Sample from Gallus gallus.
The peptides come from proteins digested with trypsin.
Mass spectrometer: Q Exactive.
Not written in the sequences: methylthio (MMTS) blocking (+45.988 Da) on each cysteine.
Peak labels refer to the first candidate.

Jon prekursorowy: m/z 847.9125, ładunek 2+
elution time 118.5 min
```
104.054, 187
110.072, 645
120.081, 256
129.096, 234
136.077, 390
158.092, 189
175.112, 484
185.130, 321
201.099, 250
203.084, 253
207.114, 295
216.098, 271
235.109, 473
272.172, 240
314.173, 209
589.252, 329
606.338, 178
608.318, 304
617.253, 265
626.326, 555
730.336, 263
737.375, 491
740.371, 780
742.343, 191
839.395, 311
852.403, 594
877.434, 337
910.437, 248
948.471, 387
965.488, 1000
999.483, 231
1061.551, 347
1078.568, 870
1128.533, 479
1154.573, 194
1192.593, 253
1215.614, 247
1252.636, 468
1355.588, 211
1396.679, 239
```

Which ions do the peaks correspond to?
104.054 (M immonium), 110.072 (H immonium), 120.081 (F immonium), 136.077 (Y immonium), 158.092 (y1-17), 207.114 (a2), 235.109 (b2), 589.252 (a5), 606.338 (y6), 608.318 (y11^2), 617.253 (b5), 730.336 (b6), 737.375 (y7), 839.395 (precursor-17^2), 852.403 (y8), 948.471 (y9-17), 965.488 (y9), 1061.551 (y10-17), 1078.568 (y10), 1215.614 (y11)

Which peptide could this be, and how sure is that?
AYMNHLIDMGVAGFR
Match confidence: 99%
Alternative assignments: -